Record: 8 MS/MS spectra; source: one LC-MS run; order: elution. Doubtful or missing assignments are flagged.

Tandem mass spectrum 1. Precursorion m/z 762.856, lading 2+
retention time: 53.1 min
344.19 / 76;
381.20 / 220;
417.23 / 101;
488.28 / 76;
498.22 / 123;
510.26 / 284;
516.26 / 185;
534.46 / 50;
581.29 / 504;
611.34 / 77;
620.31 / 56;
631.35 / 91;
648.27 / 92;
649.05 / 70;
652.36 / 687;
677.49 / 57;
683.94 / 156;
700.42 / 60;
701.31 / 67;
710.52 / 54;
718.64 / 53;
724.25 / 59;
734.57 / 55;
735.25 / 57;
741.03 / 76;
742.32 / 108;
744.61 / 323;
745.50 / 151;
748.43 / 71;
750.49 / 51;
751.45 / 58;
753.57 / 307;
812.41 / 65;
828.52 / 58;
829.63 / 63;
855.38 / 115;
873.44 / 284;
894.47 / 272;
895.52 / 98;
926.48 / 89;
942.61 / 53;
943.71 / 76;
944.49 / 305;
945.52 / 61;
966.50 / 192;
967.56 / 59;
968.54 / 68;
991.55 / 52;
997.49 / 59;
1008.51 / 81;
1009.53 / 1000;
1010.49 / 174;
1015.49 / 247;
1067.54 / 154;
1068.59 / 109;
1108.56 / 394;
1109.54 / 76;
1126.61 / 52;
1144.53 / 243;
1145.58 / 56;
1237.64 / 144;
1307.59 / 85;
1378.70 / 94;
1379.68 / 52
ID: SAEEVN[Deamidated]EIAAEYAK [confident]
Explained intensity: 73% | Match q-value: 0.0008 | Source protein: Acetyl-CoA carboxylase, carboxyltransferase component (SAMN02745229_02303, A0A1M5ZIK5) | Organism: Butyrivibrio fibrisolvens | Order taken from the database: S1-A2, E7-I8
Fragment ions: 381.20 -> y3, 510.26 -> y4, 581.29 -> y5, 652.36 -> y6, 894.47 -> y8, 1009.53 -> y9, 1108.56 -> y10, 1237.64 -> y11, 683.94 -> y12^2, 417.23 -> b4, 516.26 -> b5, 631.35 -> b6, 873.44 -> b8, 944.49 -> b9, 1015.49 -> b10, 1144.53 -> b11, 1307.59 -> b12, 1378.70 -> b13, 748.43 -> y7-NH3, 991.55 -> y9-H2O, 498.22 -> b5-H2O, 742.32 -> b7-H2O, 855.38 -> b8-H2O, 926.48 -> b9-H2O, 997.49 -> b10-H2O, 1126.61 -> b11-H2O, 488.28 -> a5, 753.57 -> p-H2O^2, 895.52 -> y8+i, 945.52 -> b9+i, 1010.49 -> y9+i, 1109.54 -> y10+i, 1145.58 -> b11+i, 1379.68 -> b13+i

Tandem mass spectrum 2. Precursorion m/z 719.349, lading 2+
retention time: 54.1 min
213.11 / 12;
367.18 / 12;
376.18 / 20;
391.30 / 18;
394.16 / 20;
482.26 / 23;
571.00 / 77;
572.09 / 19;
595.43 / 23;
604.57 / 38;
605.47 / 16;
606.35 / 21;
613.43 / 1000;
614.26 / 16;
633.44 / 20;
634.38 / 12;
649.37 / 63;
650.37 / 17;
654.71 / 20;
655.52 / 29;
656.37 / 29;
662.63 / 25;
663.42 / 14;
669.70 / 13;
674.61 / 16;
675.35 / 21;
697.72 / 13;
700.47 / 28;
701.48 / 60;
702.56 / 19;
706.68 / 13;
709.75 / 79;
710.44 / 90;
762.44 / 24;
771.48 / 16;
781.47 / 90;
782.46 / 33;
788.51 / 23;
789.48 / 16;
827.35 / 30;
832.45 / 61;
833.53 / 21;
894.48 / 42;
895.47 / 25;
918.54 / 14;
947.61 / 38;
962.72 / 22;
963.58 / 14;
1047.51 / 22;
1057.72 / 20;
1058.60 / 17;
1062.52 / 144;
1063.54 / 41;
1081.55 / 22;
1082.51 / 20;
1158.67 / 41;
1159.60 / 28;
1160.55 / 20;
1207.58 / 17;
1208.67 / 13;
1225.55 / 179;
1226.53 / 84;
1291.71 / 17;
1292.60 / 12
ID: LVYN[Deamidated]DNPTELMK [probable]
Explained intensity: 60% | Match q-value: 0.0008 | Source protein: Xaa-Pro aminopeptidase (SAMN02745229_03737, A0A1M6EIM7) | Organism: Butyrivibrio fibrisolvens | Order taken from the database: L1-V2, N6-E9, L10-K12
Fragment ions: 832.45 -> y7, 947.61 -> y8, 1062.52 -> y9, 1225.55 -> y10, 613.43 -> y10^2, 376.18 -> b3, 606.35 -> b5, 1047.51 -> b9, 700.47 -> y6-H2O, 701.48 -> y6-NH3, 710.44 -> p-H2O^2, 702.56 -> y6-NH3+i, 833.53 -> y7+i, 1063.54 -> y9+i, 1226.53 -> y10+i

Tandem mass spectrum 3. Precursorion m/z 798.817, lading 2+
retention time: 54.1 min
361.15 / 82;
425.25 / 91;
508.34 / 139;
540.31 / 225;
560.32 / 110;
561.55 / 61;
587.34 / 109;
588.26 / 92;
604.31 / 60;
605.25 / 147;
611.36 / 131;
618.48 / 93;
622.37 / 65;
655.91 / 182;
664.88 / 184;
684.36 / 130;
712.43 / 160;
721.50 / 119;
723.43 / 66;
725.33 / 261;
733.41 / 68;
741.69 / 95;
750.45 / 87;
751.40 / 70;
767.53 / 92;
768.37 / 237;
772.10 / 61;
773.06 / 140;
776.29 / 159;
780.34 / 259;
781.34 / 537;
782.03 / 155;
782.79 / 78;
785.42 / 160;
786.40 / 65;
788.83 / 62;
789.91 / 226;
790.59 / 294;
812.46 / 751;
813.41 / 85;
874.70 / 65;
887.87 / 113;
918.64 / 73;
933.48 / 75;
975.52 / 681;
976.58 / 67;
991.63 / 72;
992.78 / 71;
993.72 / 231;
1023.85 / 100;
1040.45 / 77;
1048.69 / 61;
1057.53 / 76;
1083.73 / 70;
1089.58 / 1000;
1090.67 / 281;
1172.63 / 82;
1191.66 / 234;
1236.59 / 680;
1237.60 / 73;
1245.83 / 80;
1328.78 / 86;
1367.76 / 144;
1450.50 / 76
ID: NN[Deamidated]MFNYSNADYDK [possible]; else N[Deamidated]NMFNYSNADYDK [possible]
The peaks do not settle the modification site.
Source protein: Peptide/nickel transport system substrate-binding protein (SAMN02745229_00618, A0A1M5TTC9) | Organism: Butyrivibrio fibrisolvens
Fragment ions (top candidate): 425.25 -> y3, 540.31 -> y4, 611.36 -> y5, 725.33 -> y6, 812.46 -> y7, 975.52 -> y8, 1089.58 -> y9, 1236.59 -> y10, 1367.76 -> y11, 684.36 -> y11^2, 361.15 -> b3, 508.34 -> b4, 622.37 -> b5, 785.42 -> b6, 1057.53 -> b9, 1172.63 -> b10, 1450.50 -> b12, 604.31 -> b5-H2O, 605.25 -> b5-NH3, 768.37 -> b6-NH3, 1040.45 -> b9-NH3, 789.91 -> p-H2O^2, 786.40 -> b6+i, 813.41 -> y7+i, 976.58 -> y8+i, 1090.67 -> y9+i, 1237.60 -> y10+i

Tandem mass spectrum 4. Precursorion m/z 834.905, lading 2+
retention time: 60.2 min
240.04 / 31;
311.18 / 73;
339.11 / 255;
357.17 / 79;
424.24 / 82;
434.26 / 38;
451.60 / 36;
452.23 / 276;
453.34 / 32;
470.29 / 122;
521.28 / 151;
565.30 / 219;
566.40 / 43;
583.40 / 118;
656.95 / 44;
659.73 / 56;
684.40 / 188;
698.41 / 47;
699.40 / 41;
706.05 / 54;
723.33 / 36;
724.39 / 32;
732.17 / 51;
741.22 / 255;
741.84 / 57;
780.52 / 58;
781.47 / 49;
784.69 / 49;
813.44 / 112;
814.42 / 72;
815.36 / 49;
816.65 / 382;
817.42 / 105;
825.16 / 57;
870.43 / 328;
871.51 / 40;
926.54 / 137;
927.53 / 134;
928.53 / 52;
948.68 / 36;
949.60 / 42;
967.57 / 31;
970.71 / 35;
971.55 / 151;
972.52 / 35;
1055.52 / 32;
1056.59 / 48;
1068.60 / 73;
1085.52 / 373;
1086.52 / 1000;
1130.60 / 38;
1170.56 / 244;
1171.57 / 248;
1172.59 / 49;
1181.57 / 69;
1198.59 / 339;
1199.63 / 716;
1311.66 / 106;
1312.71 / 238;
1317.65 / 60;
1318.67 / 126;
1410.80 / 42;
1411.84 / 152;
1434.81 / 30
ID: EQVIIN[Deamidated]TWYGGEMK [probable]; else EQVIINTWYGGEMK at M+1 [unlikely]
Either deamidation, or the instrument picked a heavier isotope.
Explained intensity: 53% | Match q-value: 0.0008 | Order taken from the database: E1-Q2, G10-K14
Fragment ions (top candidate): 521.28 -> y5, 684.40 -> y6, 870.43 -> y7, 971.55 -> y8, 1086.52 -> y9, 1199.63 -> y10, 1312.71 -> y11, 656.95 -> y11^2, 1411.84 -> y12, 357.17 -> b3, 470.29 -> b4, 583.40 -> b5, 698.41 -> b6, 1068.60 -> y9-H2O, 1181.57 -> y10-H2O, 240.04 -> b2-H2O, 339.11 -> b3-H2O, 452.23 -> b4-H2O, 565.30 -> b5-H2O, 967.57 -> b8-H2O, 1130.60 -> b9-H2O, 871.51 -> y7+i, 972.52 -> y8+i

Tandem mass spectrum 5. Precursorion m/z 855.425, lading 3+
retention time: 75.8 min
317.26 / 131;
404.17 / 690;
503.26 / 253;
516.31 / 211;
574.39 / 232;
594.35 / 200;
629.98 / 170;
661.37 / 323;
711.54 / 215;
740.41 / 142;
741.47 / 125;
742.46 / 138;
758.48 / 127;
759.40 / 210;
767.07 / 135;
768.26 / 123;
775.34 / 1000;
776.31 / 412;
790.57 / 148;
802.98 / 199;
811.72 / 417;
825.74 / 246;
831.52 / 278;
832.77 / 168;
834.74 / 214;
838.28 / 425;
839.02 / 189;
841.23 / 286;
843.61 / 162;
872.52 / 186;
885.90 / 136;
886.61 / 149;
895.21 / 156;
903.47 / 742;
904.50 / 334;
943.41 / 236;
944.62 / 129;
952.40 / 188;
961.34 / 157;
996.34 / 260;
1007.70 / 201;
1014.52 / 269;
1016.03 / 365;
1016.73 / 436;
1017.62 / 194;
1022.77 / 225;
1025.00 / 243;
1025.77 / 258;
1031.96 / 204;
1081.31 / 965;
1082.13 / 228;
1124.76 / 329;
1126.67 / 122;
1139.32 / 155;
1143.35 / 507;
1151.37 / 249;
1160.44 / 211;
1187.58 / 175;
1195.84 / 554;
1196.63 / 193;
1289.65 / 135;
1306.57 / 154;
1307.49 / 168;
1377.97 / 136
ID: SAEEVNEIAAEYAK[Carbamyl]LQNSAVSAAR [probable]
Explained intensity: 66% | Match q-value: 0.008 | Source protein: Acetyl-CoA carboxylase, carboxyltransferase component (SAMN02745229_02303, A0A1M5ZIK5) | Organism: Butyrivibrio fibrisolvens | Order taken from the database: S1-E3, E4-V5, N6-E7
Fragment ions: 317.26 -> y3, 404.17 -> y4, 503.26 -> y5, 574.39 -> y6, 661.37 -> y7, 775.34 -> y8, 903.47 -> y9, 1016.73 -> y10, 1187.58 -> y11, 594.35 -> y11^2, 629.98 -> y12^2, 711.54 -> y13^2, 811.72 -> y15^2, 1025.00 -> y19^2, 1139.32 -> y21^2, 516.31 -> b5, 759.40 -> b7, 872.52 -> b8, 943.41 -> b9, 1014.52 -> b10, 1143.35 -> b11, 1306.57 -> b12, 831.52 -> b15^2, 952.40 -> b17^2, 1031.96 -> b19^2, 1081.31 -> b20^2, 1124.76 -> b21^2, 1160.44 -> b22^2, 1195.84 -> b23^2, 996.34 -> b18^2 or b10-H2O, 776.31 -> y8+i, 904.50 -> y9+i, 1017.62 -> y10+i

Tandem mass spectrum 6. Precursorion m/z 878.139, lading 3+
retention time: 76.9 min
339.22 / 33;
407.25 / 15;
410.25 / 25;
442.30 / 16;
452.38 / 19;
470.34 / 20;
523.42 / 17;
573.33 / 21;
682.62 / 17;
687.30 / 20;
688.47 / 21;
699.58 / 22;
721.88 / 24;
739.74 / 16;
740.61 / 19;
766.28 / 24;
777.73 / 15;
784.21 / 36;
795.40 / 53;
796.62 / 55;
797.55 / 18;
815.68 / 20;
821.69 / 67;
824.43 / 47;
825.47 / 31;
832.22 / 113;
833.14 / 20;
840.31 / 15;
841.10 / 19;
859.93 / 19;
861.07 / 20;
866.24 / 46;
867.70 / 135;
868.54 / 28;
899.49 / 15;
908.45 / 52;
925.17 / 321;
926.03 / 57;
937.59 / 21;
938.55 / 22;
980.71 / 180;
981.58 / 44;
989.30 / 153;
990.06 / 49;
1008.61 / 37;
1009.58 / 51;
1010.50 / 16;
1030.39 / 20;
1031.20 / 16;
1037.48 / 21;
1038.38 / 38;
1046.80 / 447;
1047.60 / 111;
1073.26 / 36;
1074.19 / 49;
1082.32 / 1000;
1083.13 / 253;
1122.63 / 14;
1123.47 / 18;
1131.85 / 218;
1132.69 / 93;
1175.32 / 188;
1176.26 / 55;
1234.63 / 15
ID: LGLSVADQN[Deamidated]AAIDELIALHNAAGNLK [likely]; else LGLSVADQNAAIDELIALHN[Deamidated]AAGNLK [unlikely]
The peaks do not settle the modification site.
Source protein: PTS system, fructose-specific IIC component (SAMN02745229_00588, A0A1M5TQ28) | Organism: Butyrivibrio fibrisolvens
Fragment ions (top candidate): 573.33 -> y6, 824.43 -> y8, 937.59 -> y9, 1008.61 -> y10, 796.62 -> y15^2, 832.22 -> y16^2, 867.70 -> y17^2, 925.17 -> y18^2, 989.30 -> y19^2, 1046.80 -> y20^2, 1082.32 -> y21^2, 1131.85 -> y22^2, 1175.32 -> y23^2, 825.47 -> y8+i

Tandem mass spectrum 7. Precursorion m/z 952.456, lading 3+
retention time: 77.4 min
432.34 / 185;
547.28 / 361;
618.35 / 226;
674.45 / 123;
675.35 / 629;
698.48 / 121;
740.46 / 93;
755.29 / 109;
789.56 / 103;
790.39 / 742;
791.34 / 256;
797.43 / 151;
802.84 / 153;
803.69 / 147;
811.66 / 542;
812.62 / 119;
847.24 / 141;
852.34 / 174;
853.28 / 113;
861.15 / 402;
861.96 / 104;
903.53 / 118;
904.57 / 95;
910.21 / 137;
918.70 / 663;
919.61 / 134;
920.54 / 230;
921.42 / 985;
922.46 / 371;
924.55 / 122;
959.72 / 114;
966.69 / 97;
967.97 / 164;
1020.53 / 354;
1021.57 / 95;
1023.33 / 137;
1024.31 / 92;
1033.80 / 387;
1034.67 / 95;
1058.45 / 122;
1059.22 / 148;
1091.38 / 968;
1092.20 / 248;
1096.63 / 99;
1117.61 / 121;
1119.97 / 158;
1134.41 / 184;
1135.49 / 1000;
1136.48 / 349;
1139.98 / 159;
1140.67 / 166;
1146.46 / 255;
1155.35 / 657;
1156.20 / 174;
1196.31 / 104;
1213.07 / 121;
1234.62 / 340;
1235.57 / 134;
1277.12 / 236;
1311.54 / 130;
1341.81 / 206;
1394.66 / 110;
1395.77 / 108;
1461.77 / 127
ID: SFNDLYALKDQVNLVDVMDGAN[Deamidated]GAER [probable]
Explained intensity: 70% | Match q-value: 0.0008 | Source protein: Glucose-6-phosphate isomerase (pgi, A0A1M5WR47) | Organism: Butyrivibrio fibrisolvens | Order taken from the database: S1-L5, K9-V12, G23-R26
Fragment ions: 432.34 -> y4, 547.28 -> y5, 618.35 -> y6, 675.35 -> y7, 790.39 -> y8, 921.42 -> y9, 1020.53 -> y10, 1135.49 -> y11, 1234.62 -> y12, 674.45 -> y13^2, 1461.77 -> y14, 966.69 -> y18^2, 1023.33 -> y19^2, 1058.45 -> y20^2, 1139.98 -> y21^2, 740.46 -> b6, 924.55 -> b8, 1394.66 -> b12, 811.66 -> b14^2, 861.15 -> b15^2, 918.70 -> b16^2, 967.97 -> b17^2, 1033.80 -> b18^2, 1091.38 -> b19^2, 1155.35 -> b21^2, 791.34 -> y8+i, 922.46 -> y9+i, 1021.57 -> y10+i, 1136.48 -> y11+i, 1235.57 -> y12+i, 1395.77 -> b12+i

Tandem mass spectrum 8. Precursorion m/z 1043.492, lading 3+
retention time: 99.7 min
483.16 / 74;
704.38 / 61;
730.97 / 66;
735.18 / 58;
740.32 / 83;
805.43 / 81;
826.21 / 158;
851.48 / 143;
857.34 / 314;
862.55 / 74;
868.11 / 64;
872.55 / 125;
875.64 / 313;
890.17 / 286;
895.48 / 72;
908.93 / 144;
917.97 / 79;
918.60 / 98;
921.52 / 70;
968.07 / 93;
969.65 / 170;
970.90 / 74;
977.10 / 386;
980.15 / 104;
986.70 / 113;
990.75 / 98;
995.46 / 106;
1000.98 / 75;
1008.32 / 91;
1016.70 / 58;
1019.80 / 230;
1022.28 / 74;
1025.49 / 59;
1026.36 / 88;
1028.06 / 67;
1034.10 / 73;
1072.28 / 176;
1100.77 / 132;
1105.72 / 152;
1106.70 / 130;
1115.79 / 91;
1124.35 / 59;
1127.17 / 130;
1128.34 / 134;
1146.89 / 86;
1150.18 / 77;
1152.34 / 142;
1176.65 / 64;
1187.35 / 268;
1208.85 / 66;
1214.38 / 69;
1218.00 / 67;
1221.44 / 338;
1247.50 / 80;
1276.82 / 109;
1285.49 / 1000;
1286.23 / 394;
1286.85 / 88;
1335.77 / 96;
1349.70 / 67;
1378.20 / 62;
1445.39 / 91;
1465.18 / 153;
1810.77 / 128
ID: AESGDVPVYHHTGAVEQSSSVDGDETLGRK at M+1 [probable]
Explained intensity: 31% | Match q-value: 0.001 | Source protein: PTS system, fructose-specific IIC component (SAMN02745229_00588, A0A1M5TQ28) | Organism: Butyrivibrio fibrisolvens | Order taken from the database: A1-V6, P7-V8, H10-T12, G13-S19, S20-D22, G23-K30
Fragment ions: 875.64 -> y8, 1176.65 -> y11, 917.97 -> y18^2, 1105.72 -> y21^2, 1187.35 -> y22^2, 1285.49 -> y24^2, 857.34 -> y24^3, 1127.17 -> b22^2, 908.93 -> y18-H2O^2, 1028.06 -> y20-H2O^2, 1019.80 -> y29^3 or b20^2

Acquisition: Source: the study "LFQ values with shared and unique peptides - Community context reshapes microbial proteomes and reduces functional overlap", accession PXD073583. Synthetic consortia of gut-derived bacteria were grown as single cultures, pairwise cultures and four-member communities in YCFA medium with wheat straw fiber or fructose as the carbon source. Proteomes of cell pellets and supernatants were profiled to test how community partners, versus carbon source, shape each species' protein abundance and functional overlap. Conditions of this sample: medium: YCFA medium. The peptides come from proteins digested with trypsin. Spectra were acquired by CID fragmentation. Low-resolution MS/MS; allow 0.5 m/z on fragment masses.